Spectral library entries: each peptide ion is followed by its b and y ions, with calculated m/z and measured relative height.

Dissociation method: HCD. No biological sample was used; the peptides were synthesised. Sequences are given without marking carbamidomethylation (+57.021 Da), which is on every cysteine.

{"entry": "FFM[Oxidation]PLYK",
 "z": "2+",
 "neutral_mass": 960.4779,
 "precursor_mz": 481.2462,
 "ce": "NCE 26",
 "productMz": [147.113, 295.144, 310.176, 334.178, 407.712, 423.260, 442.180, 520.313, 652.316, 667.348, 814.417],
 "RelativeIntensity": [14, 23, 21, 7, 20, 4, 22, 76, 3, 100, 53],
 "label": ["y1", "b2", "y2", "y5²⁺", "y6²⁺", "y3", "b3", "y4", "b5", "y5", "y6"]}

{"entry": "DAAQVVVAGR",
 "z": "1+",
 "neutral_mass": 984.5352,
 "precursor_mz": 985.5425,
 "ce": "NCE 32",
 "productMz": [175.119, 187.071, 232.140, 258.108, 303.178, 386.167, 402.246, 485.235, 501.314, 584.304, 600.383, 683.372, 728.441, 754.409, 799.478, 870.516],
 "RelativeIntensity": [21, 4, 4, 10, 8, 38, 7, 57, 6, 37, 3, 16, 2, 6, 4, 100],
 "label": ["y1", "b2", "y2", "b3", "y3", "b4", "y4", "b5", "y5", "b6", "y6", "b7", "y7", "b8", "y8", "y9"]}

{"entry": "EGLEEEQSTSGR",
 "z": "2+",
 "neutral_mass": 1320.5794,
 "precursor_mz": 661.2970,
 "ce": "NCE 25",
 "productMz": [175.119, 187.071, 232.140, 300.155, 318.159, 319.172, 382.680, 420.220, 429.198, 447.202, 507.252, 511.723, 558.241, 568.265, 596.776, 635.311, 687.283, 764.353, 815.342, 893.396, 902.374, 1003.421, 1022.439, 1090.453, 1135.523, 1192.544],
 "RelativeIntensity": [5, 27, 23, 27, 2, 42, 1, 37, 23, 3, 90, 10, 14, 24, 5, 77, 9, 94, 8, 100, 4, 2, 63, 1, 3, 1],
 "label": ["y1", "b2", "y2", "b3", "y6²⁺", "y3", "y7²⁺", "y4", "b4", "y8²⁺", "y5", "y9²⁺", "b5", "y10²⁺", "y11²⁺", "y6", "b6", "y7", "b7", "y8", "b8", "b9", "y9", "b10", "y10", "y11"]}

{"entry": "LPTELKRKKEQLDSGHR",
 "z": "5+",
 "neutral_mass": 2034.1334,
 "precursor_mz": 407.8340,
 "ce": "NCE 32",
 "productMz": [156.593, 175.119, 185.103, 211.144, 228.619, 286.133, 312.178, 342.675, 369.199, 399.883, 406.704, 441.234, 451.273, 456.231, 494.615, 527.310, 532.309, 535.273, 554.318, 556.321, 571.258, 575.324, 575.328, 599.320, 609.006, 676.406, 677.371, 684.342, 741.418, 797.960, 812.401, 862.482, 862.489, 941.444],
 "RelativeIntensity": [15, 55, 7, 4, 46, 7, 21, 5, 37, 2, 1, 2, 13, 100, 7, 2, 33, 2, 2, 2, 72, 33, 33, 3, 100, 5, 7, 15, 5, 7, 5, 1, 1, 3],
 "label": ["y2²⁺", "y1", "y3²⁺", "b2", "y4²⁺", "y5²⁺", "y2", "y6²⁺", "y3", "y10³⁺", "y7²⁺", "b4", "b11³⁺", "y4", "y12³⁺", "b13³⁺", "y13³⁺", "y9²⁺", "b5", "b14³⁺", "y5", "y14³⁺", "b15³⁺", "y10²⁺", "y15³⁺", "b11²⁺", "y11²⁺", "y6", "y12²⁺", "y13²⁺", "y7", "y14²⁺", "b15²⁺", "y8"]}

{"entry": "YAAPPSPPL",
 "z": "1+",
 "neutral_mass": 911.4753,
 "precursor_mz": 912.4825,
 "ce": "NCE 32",
 "productMz": [229.155, 235.108, 306.145, 326.207, 403.198, 413.239, 500.250, 510.292, 587.282, 607.345, 678.382, 684.335],
 "RelativeIntensity": [14, 3, 3, 76, 3, 3, 2, 4, 6, 100, 3, 2],
 "label": ["y2", "b2", "b3", "y3", "b4", "y4", "b5", "y5", "b6", "y6", "y7", "b7"]}

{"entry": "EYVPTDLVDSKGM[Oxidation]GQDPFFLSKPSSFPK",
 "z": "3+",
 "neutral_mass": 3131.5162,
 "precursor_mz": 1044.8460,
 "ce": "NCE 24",
 "productMz": [147.113, 244.166, 293.113, 392.182, 569.319, 662.351, 691.379, 705.309, 748.893, 818.393, 841.433, 877.478, 917.461, 943.461, 990.562, 1032.488, 1051.025, 1108.538, 1137.630, 1158.073, 1214.615, 1371.178, 1381.751],
 "RelativeIntensity": [2, 17, 100, 27, 3, 14, 42, 4, 3, 5, 2, 9, 3, 8, 8, 4, 9, 10, 5, 8, 6, 25, 12],
 "label": ["y1", "y2", "b2", "b3", "y10²⁺", "y6", "y12²⁺", "b6", "y13²⁺", "b7", "y15²⁺", "y8", "b8", "y17²⁺", "y9", "b9", "y19²⁺", "y20²⁺", "y10", "y21²⁺", "y22²⁺", "y25²⁺", "y12"]}

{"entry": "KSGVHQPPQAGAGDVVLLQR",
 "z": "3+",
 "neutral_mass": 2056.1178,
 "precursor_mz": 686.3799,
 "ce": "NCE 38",
 "productMz": [175.119, 216.134, 255.145, 303.178, 319.174, 367.701, 372.224, 416.262, 480.257, 509.283, 515.775, 529.346, 544.286, 579.804, 628.414, 637.342, 662.373, 665.829, 710.899, 715.363, 727.482, 734.394, 842.509, 899.531, 959.506, 970.568, 1027.589, 1030.543, 1087.564, 1098.627, 1226.685, 1323.738, 1330.650, 1420.791],
 "RelativeIntensity": [41, 4, 5, 17, 36, 31, 5, 32, 23, 38, 15, 71, 13, 5, 85, 100, 15, 6, 48, 4, 80, 15, 27, 88, 9, 30, 84, 5, 5, 63, 13, 17, 4, 11],
 "label": ["y1", "b2", "b5²⁺", "y2", "b6²⁺", "b7²⁺", "b4", "y3", "b9²⁺", "b5", "b10²⁺", "y4", "b11²⁺", "b12²⁺", "y5", "b6", "y13²⁺", "b14²⁺", "y14²⁺", "b15²⁺", "y6", "b7", "y7", "y8", "b9", "y9", "y10", "b10", "b11", "y11", "y12", "y13", "b14", "y14"]}